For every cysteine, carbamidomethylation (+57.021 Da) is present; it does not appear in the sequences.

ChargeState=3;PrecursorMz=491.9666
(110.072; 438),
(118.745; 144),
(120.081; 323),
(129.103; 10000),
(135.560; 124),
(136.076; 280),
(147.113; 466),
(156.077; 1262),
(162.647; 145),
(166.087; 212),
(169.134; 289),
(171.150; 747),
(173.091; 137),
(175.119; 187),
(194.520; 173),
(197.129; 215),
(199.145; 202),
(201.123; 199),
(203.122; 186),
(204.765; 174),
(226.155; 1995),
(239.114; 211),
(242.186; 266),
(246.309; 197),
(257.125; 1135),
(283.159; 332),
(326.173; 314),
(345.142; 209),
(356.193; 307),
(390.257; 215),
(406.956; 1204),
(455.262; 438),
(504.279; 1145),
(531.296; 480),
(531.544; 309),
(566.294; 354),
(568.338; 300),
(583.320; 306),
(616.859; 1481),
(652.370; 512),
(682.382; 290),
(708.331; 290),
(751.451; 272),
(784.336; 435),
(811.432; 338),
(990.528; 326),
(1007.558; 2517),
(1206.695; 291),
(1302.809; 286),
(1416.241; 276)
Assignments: y1 (156.077) | y2 (257.125) | y3 (356.193) | y4 (455.262) | y5 (583.320) | y7 (811.432) | y9 (1007.558) | y9++ (504.279) | y11++ (616.859) | b2 (242.186) | y2-H2O (239.114) | y5-NH3 (566.294) | y5-H2O++ (283.159) | y9-NH3 (990.528) | internal PVE (326.173) | internal PVEVQV (652.370) | H immonium (110.072)
Call: IKPKPVEVQVVTH
ID confidence: very strong, 99%
Mods: none | Molecular formula: C68H116N18O18 | Cleavages seen: 8 of 12 | From protein: Actin-related protein 3B (ACTR3B, Q9P1U1) | Precursor neutral mass: 1472.878 Da

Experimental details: Biological source: Homo sapiens. Fragmentation was done with HCD.